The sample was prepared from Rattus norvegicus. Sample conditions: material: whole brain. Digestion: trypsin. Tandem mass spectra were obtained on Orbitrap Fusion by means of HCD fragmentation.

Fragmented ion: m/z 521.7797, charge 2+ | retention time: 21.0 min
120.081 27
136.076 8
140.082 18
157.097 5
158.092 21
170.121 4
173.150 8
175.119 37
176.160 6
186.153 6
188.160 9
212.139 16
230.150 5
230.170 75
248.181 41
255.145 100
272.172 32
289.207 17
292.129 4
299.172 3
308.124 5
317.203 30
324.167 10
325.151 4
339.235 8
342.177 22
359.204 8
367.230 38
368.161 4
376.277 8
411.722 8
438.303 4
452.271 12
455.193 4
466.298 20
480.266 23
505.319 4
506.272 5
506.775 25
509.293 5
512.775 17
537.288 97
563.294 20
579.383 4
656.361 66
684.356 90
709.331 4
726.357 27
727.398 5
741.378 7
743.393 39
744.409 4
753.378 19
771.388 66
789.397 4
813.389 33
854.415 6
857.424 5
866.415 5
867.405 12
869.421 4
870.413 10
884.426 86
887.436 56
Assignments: 175.119 is y1 +R; 272.172 is y2 +P; 359.204 is y3 +S; 506.272 is y4 +F; 563.294 is y5 +G; 726.357 is y6 +Y; 317.203 is b1 +[TMT6plex]-S; 480.266 is b2 +Y; 537.288 is b3 +G; 684.356 is b4 +F; 771.388 is b5 +S; 158.092 is y1-NH3; 255.145 is y2-NH3; 342.177 is y3-NH3; 709.331 is y6-NH3; 753.378 is b5-H2O; 289.207 is a1; 452.271 is a2; 509.293 is a3; 656.361 is a4; 743.393 is a5; 512.775 is parent-H2O++; 292.129 is int GFS; 368.161 is int YGF; 455.193 is int YGFS; 120.081 is immonium F; 136.076 is immonium Y; 230.170 is intact tag
Best match: [TMT6plex]-SYGFSPR [firm]
PTMs: a TMT 6/10/11-plex tag on the N-terminus
Formula: C45[13C]4H72N11[15N]O13
Precursor error: +0.2 ppm
Explained intensity: 64%
Cleavages seen: 6 of 6
Protein match: Tyrosine-protein phosphatase non-receptor type substrate 1 (Sirpa, P97710)
Protein positions: 174-180
Neutral mass: 1041.545 Da
Order not fixed by the main ion series: none